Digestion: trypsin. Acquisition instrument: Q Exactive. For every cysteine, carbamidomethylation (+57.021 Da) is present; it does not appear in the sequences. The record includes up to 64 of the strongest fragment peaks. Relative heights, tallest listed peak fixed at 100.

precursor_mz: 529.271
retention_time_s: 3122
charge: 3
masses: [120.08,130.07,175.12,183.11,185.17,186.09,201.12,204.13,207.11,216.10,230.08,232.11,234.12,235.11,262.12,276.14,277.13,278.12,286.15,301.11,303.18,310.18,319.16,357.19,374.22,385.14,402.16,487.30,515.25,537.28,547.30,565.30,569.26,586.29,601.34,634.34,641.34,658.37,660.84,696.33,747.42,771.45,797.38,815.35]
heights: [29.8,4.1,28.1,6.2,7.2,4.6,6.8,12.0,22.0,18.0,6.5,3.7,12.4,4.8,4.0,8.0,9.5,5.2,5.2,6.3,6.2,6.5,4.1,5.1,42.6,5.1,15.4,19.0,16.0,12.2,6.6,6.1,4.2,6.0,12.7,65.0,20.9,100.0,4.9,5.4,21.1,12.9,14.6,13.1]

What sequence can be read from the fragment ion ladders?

The precursor appears at m/z 529.271 with charge 3+; its neutral mass is 1584.791 Da.

Series: y; read from: C-terminus; start: water plus a proton (19.018):
y1 175.12: +156.10 = R
y2 303.18: +128.06 = Q
y3 374.22: +71.04 = A
y4 487.30: +113.08 = L/I
y5 601.34: +114.04 = N
y6 658.37: +57.03 = G
y7 771.45: +113.08 = L/I
Mass difference, last y ion to MH+: 814.35 = an unassigned stretch

b series, N-terminal end first, starting from the mass of a proton (1.007):
b2 216.10: +215.09 = possibly N + T, or Q + S (order not shown)
b ion 402.16: +186.06 = possibly W, or A + D, or E + G (order not shown)
b ion 515.25: +113.09 = L/I
b ion 586.29: +71.04 = A
b ion 815.35: +229.06 = possibly D + N (order not shown)

Putting the steps together: {215.09}{186.06}LA{229.06}LGNLAQR. This is not a full sequence. Leu and Ile weigh the same, so both are written L.

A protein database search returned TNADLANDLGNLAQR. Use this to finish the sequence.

TN accounts for the 215.09 gap (calc. 215.091).
AD accounts for the 186.06 gap (calc. 186.064).
ND accounts for the 229.06 gap (calc. 229.070).
Total: 1584.786 Da calculated, 1584.791 Da from the precursor.

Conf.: confident
Matched peaks:
| m/z | ion |
|---|---|
| 175.12 | y1 |
| 303.18 | y2 |
| 374.22 | y3 |
| 487.30 | y4 |
| 601.34 | y5 |
| 658.37 | y6 |
| 771.45 | y7 |
| 216.10 | b2 |
| 402.16 | b4 |
| 515.25 | b5 |
| 586.29 | b6 |
| 815.35 | b8 |
| 286.15 | y2-NH3 |
| 357.19 | y3-NH3 |
| 641.34 | y6-NH3 |
| 385.14 | b4-NH3 |
| 569.26 | b6-NH3 |
| 186.09 | int NA |
| 230.08 | int ND |
| 301.11 | int NAD |